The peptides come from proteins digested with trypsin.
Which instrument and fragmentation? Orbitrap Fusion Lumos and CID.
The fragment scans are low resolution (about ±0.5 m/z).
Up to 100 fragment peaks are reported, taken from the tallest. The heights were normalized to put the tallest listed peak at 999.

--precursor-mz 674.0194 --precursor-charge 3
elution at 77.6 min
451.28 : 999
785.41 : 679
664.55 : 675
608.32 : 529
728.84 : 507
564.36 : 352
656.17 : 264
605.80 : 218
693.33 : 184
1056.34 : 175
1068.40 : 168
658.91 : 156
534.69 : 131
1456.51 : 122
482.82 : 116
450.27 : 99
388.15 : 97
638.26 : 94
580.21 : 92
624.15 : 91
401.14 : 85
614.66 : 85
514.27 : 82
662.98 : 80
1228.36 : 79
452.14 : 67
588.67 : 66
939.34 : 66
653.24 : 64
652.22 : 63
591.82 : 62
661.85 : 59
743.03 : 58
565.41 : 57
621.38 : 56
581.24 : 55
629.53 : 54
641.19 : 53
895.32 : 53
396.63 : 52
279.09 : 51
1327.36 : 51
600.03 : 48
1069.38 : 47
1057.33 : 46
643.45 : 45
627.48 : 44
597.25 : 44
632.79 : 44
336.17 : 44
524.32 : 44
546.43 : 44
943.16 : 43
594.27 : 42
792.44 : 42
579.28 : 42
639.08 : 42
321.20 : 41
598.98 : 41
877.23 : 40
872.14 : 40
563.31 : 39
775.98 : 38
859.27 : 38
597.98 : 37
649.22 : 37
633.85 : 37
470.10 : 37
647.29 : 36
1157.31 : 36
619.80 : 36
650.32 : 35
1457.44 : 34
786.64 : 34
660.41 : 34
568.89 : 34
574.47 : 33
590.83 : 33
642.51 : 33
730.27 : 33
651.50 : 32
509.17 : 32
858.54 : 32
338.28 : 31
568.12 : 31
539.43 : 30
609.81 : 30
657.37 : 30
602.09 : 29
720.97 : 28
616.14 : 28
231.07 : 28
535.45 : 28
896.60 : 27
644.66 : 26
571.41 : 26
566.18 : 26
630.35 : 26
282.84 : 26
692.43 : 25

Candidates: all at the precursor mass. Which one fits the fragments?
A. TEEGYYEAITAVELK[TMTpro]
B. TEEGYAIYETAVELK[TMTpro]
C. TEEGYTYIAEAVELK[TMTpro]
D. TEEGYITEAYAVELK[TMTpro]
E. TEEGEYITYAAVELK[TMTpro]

It's A: TEEGYYEAITAVELK[TMTpro].

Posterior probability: 99%
Ions assigned: b2 (231.07); y1 (451.28); y1 13C (452.14); y6 2+ (482.82); y7 2+ (539.43); y2 (564.36); y2 13C (565.41); b5 (580.21); b11-H2O 2+ (605.80); b11 2+ (614.66); b12 2+ (664.55); y3 (693.33); y10 2+ (720.97); b13 2+ (728.84); b14 2+ (785.41); y4 (792.44); b7 (872.14); b8 (943.16); b9 (1056.34); b9 13C (1057.33); b10 (1157.31); b11 (1228.36); b12 (1327.36); b13 (1456.51); b13 13C (1457.44)